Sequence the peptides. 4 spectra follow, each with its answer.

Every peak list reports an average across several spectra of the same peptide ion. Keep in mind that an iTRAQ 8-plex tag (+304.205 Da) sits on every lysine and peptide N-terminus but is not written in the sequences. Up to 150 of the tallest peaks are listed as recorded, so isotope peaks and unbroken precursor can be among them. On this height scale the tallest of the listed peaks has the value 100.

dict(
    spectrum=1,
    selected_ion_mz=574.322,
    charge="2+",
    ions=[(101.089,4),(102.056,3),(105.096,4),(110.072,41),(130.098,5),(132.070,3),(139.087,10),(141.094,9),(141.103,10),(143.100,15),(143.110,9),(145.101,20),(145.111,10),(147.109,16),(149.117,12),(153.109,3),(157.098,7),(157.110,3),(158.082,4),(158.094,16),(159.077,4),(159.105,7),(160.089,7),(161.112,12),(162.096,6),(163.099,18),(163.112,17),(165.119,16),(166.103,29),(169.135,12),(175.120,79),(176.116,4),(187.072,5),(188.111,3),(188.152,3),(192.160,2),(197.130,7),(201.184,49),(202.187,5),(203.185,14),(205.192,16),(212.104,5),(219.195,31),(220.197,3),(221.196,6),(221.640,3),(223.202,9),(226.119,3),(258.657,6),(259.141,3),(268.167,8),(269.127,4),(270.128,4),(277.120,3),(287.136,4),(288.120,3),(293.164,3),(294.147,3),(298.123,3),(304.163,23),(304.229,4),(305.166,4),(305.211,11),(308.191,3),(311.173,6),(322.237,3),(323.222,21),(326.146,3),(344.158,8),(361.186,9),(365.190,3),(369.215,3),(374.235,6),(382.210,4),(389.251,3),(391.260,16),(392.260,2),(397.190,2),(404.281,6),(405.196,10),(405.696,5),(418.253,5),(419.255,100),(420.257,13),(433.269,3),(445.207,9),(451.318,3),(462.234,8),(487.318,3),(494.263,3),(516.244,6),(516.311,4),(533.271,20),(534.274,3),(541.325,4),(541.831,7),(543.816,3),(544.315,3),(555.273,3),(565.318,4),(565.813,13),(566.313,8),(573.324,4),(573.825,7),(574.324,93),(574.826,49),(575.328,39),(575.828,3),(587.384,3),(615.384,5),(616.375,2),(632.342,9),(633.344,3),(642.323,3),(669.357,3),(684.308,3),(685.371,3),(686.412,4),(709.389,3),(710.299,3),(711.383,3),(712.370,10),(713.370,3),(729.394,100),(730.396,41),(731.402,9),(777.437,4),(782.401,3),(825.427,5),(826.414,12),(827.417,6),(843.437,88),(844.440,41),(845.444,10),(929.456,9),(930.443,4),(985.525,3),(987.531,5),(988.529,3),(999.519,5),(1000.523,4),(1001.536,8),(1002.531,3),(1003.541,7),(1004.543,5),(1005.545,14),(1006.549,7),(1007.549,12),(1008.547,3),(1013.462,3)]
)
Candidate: NPVATGER
Assignment confidence: firm
Could also be: none found
Modified residues: only the fixed ones | Molecular formula: C41[13C]7H82N15[15N]O16 | Stretches of unproven order: none
Peak identities: 102.056 (imm. E) | 157.110 (y1-H2O) | 158.094 (y1-NH3) | 175.120 (y1) | 268.167 (internal PVA) | 287.136 (y2-NH3) | 288.120 (internal TGE) | 304.163 (y2) | 305.166 (y2 iso1) | 305.211 (tag ion) | 344.158 (y3-NH3) | 361.186 (y3) | 369.215 (internal PVAT) | 391.260 (a1) | 392.260 (a1 iso1) | 419.255 (b1) | 420.257 (b1 iso1) | 445.207 (y4-NH3) | 462.234 (y4) | 516.244 (y5-NH3) | 516.311 (b2) | 533.271 (y5) | 534.274 (y5 iso1) | 555.273 (internal PVATGE) | 565.318 (p-H2O(2+)) | 565.813 (p-NH3(2+)) | 566.313 (p-NH3(2+) iso1) | 574.324 (p(2+)) | 574.826 (p(2+) iso1) | 575.328 (p(2+) iso2) | 575.828 (p(2+) iso3) | 587.384 (a3) | 615.384 (b3) | 632.342 (y6) | 633.344 (y6 iso1) | 686.412 (b4) | 711.383 (y7-H2O) | 712.370 (y7-NH3) | 713.370 (y7-NH3 iso1) | 729.394 (y7) | 730.396 (y7 iso1) | 731.402 (y7 iso2)

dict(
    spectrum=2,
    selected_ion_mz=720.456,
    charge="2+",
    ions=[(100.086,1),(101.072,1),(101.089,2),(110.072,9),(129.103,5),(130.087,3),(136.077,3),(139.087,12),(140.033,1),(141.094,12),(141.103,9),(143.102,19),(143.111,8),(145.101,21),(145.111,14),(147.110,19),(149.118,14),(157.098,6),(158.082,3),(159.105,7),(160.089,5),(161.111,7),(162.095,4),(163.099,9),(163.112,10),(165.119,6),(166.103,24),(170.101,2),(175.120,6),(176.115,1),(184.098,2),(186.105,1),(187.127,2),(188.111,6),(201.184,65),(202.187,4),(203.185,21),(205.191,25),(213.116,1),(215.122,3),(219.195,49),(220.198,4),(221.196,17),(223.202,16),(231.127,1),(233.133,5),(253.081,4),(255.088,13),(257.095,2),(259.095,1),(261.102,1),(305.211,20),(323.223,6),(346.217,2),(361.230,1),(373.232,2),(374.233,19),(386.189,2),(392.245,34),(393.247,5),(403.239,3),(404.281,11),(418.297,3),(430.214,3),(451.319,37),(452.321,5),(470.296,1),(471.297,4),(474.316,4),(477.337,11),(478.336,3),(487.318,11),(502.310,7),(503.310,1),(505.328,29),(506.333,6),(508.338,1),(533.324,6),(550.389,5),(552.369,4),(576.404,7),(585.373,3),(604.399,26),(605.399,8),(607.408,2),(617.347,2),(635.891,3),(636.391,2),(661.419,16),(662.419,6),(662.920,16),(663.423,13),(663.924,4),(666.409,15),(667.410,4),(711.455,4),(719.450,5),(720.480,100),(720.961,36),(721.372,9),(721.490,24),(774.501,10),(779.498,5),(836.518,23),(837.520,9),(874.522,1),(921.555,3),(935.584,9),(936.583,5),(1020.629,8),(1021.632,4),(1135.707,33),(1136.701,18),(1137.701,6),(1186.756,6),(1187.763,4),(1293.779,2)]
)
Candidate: SLVGLGGTK
Assignment confidence: firm
Could also be: none found
Modified residues: only the fixed ones | Molecular formula: C50[13C]14H114N16[15N]2O18 | Stretches of unproven order: none
Peak identities: 305.211 (tag ion) | 392.245 (b1) | 393.247 (b1 iso1) | 451.319 (y1) | 452.321 (y1 iso1) | 477.337 (a2) | 478.336 (a2 iso1) | 487.318 (b2-H2O) | 505.328 (b2) | 506.333 (b2 iso1) | 552.369 (y2) | 576.404 (a3) | 604.399 (b3) | 605.399 (b3 iso1) | 661.419 (b4) | 662.419 (b4 iso1) | 666.409 (y4) | 667.410 (y4 iso1) | 711.455 (p-H2O(2+)) | 774.501 (b5) | 779.498 (y5) | 836.518 (y6) | 837.520 (y6 iso1) | 935.584 (y7) | 936.583 (y7 iso1)

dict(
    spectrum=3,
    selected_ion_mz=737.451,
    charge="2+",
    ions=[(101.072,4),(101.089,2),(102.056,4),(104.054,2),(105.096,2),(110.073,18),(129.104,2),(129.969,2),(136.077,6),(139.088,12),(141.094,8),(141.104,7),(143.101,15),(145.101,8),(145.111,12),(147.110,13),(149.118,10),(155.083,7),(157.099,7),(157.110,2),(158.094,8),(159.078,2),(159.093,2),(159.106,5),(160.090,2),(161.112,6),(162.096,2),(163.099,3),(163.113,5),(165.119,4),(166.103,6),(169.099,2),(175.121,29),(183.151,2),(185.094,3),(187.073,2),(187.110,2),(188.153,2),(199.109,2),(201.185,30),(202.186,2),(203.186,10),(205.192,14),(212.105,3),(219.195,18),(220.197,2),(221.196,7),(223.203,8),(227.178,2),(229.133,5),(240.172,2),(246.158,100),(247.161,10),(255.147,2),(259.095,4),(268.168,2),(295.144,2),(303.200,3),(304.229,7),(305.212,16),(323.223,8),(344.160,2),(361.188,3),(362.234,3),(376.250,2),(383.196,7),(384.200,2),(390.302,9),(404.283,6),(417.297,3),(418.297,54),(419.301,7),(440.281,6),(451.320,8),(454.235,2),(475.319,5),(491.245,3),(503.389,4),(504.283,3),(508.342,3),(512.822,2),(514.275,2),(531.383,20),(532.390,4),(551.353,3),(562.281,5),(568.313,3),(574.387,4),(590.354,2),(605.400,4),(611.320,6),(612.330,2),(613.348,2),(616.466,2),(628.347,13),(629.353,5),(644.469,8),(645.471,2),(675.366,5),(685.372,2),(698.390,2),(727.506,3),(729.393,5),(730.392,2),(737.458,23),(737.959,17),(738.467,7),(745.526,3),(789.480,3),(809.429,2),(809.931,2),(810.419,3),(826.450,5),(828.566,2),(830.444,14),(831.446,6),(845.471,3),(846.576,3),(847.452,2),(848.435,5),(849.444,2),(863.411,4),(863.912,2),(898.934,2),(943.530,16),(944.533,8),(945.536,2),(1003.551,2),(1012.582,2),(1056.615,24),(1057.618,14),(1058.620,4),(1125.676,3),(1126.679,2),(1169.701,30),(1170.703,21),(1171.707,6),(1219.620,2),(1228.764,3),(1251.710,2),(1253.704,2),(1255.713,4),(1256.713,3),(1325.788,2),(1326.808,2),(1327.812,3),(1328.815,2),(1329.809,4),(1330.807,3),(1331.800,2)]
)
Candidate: LLLTTPGIDAR
Assignment confidence: firm
Could also be: none found
Modified residues: only the fixed ones | Molecular formula: C59[13C]7H116N17[15N]O19 | Stretches of unproven order: P6-I8
Peak identities: 155.083 (internal PG) | 157.110 (y1-H2O) | 158.094 (y1-NH3) | 159.078 (internal DA-CO) | 175.121 (y1) | 187.073 (internal DA) | 199.109 (internal TP) | 227.178 (internal LL) | 229.133 (y2-NH3) | 246.158 (y2) | 247.161 (y2 iso1) | 268.168 (internal PGI) | 305.212 (tag ion) | 344.160 (y3-NH3) | 361.188 (y3) | 383.196 (internal PGID) | 384.200 (internal PGID iso1) | 390.302 (a1) | 418.297 (b1) | 419.301 (b1 iso1) | 454.235 (internal PGIDA) | 503.389 (a2) | 514.275 (y5-NH3) | 531.383 (b2) | 532.390 (b2 iso1) | 611.320 (y6-NH3) | 612.330 (y6-NH3 iso1) | 616.466 (a3) | 628.347 (y6) | 629.353 (y6 iso1) | 644.469 (b3) | 645.471 (b3 iso1) | 727.506 (b4-H2O) | 729.393 (y7) | 730.392 (y7 iso1) | 737.458 (p(2+)) | 737.959 (p(2+) iso1) | 738.467 (p(2+) iso2) | 745.526 (b4) | 828.566 (b5-H2O) | 830.444 (y8) | 831.446 (y8 iso1) | 846.576 (b5) | 943.530 (y9) | 944.533 (y9 iso1) | 945.536 (y9 iso2) | 1056.615 (y10) | 1057.618 (y10 iso1) | 1058.620 (y10 iso2) | 1228.764 (b9)

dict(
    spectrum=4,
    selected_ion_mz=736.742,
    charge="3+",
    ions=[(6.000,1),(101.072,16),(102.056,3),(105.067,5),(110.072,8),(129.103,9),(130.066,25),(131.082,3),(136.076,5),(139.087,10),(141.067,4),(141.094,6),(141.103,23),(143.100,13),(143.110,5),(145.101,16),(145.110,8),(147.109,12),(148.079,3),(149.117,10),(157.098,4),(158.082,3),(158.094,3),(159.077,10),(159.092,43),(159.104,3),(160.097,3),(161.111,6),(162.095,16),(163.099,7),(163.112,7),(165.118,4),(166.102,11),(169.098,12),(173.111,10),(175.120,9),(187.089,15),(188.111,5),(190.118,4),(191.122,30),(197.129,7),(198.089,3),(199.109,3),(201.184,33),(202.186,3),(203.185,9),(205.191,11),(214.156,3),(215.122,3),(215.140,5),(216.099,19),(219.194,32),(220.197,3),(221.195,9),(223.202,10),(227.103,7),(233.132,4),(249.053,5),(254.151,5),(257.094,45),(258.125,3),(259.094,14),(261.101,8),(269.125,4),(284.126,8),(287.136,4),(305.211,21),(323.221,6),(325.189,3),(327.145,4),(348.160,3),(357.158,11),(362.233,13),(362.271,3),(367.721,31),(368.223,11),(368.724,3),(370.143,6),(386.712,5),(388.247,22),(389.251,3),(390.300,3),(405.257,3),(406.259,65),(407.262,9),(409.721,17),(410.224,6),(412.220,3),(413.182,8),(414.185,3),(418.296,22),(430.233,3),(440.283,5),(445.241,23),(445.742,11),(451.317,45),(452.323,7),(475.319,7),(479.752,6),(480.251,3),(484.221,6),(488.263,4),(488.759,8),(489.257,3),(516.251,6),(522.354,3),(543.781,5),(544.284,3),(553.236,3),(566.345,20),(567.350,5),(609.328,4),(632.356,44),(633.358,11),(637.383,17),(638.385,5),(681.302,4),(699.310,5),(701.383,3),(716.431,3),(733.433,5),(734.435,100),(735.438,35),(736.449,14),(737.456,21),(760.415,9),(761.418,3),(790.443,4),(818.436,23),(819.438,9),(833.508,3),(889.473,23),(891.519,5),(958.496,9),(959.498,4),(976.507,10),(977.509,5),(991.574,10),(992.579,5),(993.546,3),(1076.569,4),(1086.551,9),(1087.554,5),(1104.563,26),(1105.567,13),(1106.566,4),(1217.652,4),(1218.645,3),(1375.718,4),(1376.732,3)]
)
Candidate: TPEWASQITGVPADK
Assignment confidence: firm
Could also be: none found
Modified residues: only the fixed ones | Molecular formula: C85[13C]14H158N24[15N]2O30 | Stretches of unproven order: P2-E3, T9-G10
Peak identities: 101.072 (imm. Q) | 102.056 (imm. E) | 159.092 (imm. W) | 160.097 (imm. W iso1) | 254.151 (internal GVP) | 269.125 (internal ASQ-H2O) | 284.126 (internal PAD) | 287.136 (internal ASQ) | 305.211 (tag ion) | 325.189 (internal GVPA) | 367.721 (y4(2+)) | 368.223 (y4(2+) iso1) | 368.724 (y4(2+) iso2) | 406.259 (b1) | 407.262 (b1 iso1) | 413.182 (internal PEW) | 414.185 (internal PEW iso1) | 430.233 (internal SQIT) | 451.317 (y1) | 452.323 (y1 iso1) | 475.319 (a2) | 484.221 (internal PEWA) | 566.345 (y2) | 567.350 (y2 iso1) | 632.356 (b3) | 633.358 (b3 iso1) | 637.383 (y3) | 638.385 (y3 iso1) | 699.310 (internal PEWASQ) | 716.431 (y4-H2O) | 734.435 (y4) | 735.438 (y4 iso1) | 736.449 (y4 iso2) | 790.443 (a4) | 818.436 (b4) | 819.438 (b4 iso1) | 833.508 (y5) | 889.473 (b5) | 958.496 (b6-H2O) | 959.498 (b6-H2O iso1) | 976.507 (b6) | 977.509 (b6 iso1) | 991.574 (y7) | 992.579 (y7 iso1) | 1076.569 (a7) | 1086.551 (b7-H2O) | 1087.554 (b7-H2O iso1) | 1104.563 (b7) | 1105.567 (b7 iso1) | 1106.566 (b7 iso2) | 1217.652 (b8) | 1218.645 (b8 iso1) | 1375.718 (b10) | 1376.732 (b10 iso1)

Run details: organism=Escherichia coli. For these spectra the fragmentation method was HCD.